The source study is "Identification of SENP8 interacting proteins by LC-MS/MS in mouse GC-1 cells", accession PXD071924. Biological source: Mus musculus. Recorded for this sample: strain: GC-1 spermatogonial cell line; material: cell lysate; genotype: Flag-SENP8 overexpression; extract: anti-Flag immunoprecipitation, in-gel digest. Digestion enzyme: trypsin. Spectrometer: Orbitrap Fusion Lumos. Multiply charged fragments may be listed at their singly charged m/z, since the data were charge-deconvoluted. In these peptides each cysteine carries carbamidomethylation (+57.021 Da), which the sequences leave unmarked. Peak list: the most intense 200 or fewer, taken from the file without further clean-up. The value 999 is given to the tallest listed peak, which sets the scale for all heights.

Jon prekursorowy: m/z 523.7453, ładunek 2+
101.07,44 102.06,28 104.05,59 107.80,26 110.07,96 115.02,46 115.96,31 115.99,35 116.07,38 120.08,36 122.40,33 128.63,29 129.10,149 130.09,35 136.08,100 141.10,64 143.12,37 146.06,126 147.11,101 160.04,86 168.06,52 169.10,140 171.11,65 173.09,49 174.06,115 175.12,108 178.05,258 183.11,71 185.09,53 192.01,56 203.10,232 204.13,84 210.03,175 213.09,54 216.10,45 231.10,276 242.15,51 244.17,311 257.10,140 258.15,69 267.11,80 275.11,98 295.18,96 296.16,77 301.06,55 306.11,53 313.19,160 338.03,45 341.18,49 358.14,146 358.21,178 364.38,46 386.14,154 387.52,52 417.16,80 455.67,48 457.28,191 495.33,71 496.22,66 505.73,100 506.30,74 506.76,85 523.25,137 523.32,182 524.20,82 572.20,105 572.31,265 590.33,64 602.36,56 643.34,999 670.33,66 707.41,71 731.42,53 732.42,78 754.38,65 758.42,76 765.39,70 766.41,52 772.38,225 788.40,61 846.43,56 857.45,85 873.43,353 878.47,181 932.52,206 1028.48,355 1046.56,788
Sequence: (+42.01)-MTEADVNPK
ID confidence: 99%
Other contenders: none close
Elemental formula: C43H71N11O17S
Calculated mass: 1045.4750 Da
Protein: NHP2-like protein 1 (Snu13, Q9D0T1)
Location: 1-9
Taxon: Mus musculus
Residues the ladder does not order: none
Interpreted peaks: 102.06 immonium E, 104.05 immonium M, 129.10 y1-H2O, 130.09 y1-NH3, 146.06 a1, 147.11 y1, 174.06 b1, 244.17 y2, 257.10 b2-H2O, 275.11 b2, 341.18 y3-NH3, 358.21 y3, 386.14 b3-H2O, 417.16 int(TEAD), 457.28 y4, 572.20 b5-H2O, 572.31 y5, 643.34 y6, 754.38 y7-H2O, 772.38 y7, 873.43 y8